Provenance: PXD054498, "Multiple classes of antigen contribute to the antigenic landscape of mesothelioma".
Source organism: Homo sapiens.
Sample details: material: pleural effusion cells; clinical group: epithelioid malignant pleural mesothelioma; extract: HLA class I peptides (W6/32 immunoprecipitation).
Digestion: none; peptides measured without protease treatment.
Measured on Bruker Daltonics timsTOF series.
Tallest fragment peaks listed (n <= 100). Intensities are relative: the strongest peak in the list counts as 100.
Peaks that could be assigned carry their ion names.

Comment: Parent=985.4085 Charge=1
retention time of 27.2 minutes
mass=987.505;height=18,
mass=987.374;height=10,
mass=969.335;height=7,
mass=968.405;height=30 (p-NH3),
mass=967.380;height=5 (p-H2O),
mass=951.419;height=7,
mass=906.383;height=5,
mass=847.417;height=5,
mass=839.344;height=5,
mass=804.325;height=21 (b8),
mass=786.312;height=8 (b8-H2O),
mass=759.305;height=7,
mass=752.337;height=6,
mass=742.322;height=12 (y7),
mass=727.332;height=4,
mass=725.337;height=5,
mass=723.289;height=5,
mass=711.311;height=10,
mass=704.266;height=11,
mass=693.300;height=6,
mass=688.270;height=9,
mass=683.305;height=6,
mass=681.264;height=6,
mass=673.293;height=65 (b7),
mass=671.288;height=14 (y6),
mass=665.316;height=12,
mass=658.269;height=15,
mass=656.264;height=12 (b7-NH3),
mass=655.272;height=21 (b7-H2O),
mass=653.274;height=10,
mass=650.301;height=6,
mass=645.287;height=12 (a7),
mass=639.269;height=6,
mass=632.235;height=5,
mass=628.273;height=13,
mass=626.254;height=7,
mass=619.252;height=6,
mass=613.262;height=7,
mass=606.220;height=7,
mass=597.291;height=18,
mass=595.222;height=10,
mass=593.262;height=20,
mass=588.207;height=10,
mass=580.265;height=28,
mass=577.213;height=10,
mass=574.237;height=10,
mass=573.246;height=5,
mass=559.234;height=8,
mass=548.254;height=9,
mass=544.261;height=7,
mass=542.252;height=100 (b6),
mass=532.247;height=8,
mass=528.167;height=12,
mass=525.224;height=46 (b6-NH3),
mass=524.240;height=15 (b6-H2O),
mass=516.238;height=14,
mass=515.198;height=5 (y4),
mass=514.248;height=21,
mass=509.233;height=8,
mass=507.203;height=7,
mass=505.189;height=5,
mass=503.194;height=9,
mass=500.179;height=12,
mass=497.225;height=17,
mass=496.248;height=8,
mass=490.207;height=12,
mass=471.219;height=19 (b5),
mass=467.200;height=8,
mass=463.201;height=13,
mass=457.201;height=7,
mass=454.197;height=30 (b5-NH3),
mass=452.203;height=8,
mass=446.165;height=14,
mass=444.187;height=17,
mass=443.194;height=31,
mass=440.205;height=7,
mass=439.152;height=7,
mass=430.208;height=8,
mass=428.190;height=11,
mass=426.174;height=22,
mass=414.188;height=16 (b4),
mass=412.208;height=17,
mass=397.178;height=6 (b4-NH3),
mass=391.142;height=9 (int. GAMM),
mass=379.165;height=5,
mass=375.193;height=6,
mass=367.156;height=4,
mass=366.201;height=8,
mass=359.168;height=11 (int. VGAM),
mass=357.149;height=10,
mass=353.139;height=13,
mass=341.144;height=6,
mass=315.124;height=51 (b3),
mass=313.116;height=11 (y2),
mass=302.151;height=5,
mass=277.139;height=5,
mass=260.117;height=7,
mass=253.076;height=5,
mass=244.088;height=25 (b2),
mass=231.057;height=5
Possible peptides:
- NEAVGAMMY	0.99
Modifications: none; Molecular formula: C41H64N10O14S2; Calculated monoisotopic mass: 984.4045 Da; Error: -3.3 ppm; Matched intensity: 42%; Cleavages seen: 7 of 8; Measured neutral mass: 984.401 Da